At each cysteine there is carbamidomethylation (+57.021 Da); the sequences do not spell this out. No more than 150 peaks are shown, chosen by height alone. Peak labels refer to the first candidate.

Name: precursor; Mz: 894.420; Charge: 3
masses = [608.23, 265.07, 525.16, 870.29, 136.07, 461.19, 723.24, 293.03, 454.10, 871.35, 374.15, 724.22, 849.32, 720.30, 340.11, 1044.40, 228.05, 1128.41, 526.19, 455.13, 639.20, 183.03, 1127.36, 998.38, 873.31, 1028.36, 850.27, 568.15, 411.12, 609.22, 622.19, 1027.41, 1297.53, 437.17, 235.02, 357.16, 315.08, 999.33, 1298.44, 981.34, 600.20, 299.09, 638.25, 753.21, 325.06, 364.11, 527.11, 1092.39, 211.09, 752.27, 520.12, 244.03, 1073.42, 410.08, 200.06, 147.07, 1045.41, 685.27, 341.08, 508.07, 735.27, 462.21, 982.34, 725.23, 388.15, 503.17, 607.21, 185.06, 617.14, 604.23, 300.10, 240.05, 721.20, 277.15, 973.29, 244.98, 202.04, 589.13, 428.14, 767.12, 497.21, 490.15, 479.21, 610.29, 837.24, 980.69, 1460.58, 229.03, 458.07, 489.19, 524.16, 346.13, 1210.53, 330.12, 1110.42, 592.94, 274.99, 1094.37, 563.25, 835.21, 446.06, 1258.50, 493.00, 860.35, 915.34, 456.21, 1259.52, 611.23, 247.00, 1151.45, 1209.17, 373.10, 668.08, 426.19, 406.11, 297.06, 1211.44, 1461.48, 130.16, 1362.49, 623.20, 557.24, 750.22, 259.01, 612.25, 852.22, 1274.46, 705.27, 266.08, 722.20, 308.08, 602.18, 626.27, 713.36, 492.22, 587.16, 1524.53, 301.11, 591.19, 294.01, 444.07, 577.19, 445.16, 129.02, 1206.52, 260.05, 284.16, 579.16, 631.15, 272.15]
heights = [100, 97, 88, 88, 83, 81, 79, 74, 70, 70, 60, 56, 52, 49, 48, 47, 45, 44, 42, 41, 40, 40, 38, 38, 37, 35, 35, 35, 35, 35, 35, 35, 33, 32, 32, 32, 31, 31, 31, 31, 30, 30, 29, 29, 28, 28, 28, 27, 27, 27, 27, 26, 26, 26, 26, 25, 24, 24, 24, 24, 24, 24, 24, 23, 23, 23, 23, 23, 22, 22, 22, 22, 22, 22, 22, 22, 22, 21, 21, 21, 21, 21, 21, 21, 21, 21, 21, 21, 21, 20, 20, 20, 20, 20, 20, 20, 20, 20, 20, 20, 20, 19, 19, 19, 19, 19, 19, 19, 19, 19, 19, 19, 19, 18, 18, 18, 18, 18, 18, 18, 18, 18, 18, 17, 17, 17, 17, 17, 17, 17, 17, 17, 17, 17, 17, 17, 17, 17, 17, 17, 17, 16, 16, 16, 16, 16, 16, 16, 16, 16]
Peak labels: {"129.02": "y1-H2O", "136.07": "imm Y", "147.07": "y1", "265.07": "a2", "274.99": "b2-H2O", "293.03": "b2", "374.15": "y3", "406.11": "b3", "461.19": "y4", "462.21": "y4 isotope", "503.17": "b4-NH3", "520.12": "b4", "591.19": "y5-NH3", "600.20": "b5-NH3", "608.23": "y5", "609.22": "y5 isotope", "617.14": "b5", "705.27": "y6-H2O", "723.24": "y6", "870.29": "y7", "973.29": "b8", "998.38": "y8", "1027.41": "b9-NH3", "1028.36": "b17-H2O++", "1044.40": "b9", "1045.41": "b9 isotope", "1110.42": "y9-NH3", "1127.36": "y9", "1274.46": "y10", "1524.53": "y12"}
Proposed peptide: EYINPIENAIYSM(+15.99)EQFDFSNLK
Estimated confidence: 99%
Runners-up: none in contention
Modifications: oxidation on M13; Formula: C121H177N27O40S; Theoretical neutral mass: 2680.2367 Da; Backbone bonds with an ion: 16 of 21; Protein's organism: Trichodesmium erythraeum; Precursor neutral mass: 2680.238 Da; Residues the ladder does not order: E1-Y2, I6-N8, Y11-S12, N20-L21

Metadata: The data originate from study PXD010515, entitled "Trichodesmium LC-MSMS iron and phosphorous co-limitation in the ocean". The sample comes from Trichodesmium erythraeum IMS101. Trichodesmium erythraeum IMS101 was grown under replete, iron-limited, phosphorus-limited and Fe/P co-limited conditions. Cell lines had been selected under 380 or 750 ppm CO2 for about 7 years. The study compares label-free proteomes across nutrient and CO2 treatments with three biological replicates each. The protease used was trypsin. Analysis was carried out on Orbitrap Fusion. Expect fragment mass errors of up to 0.5 m/z.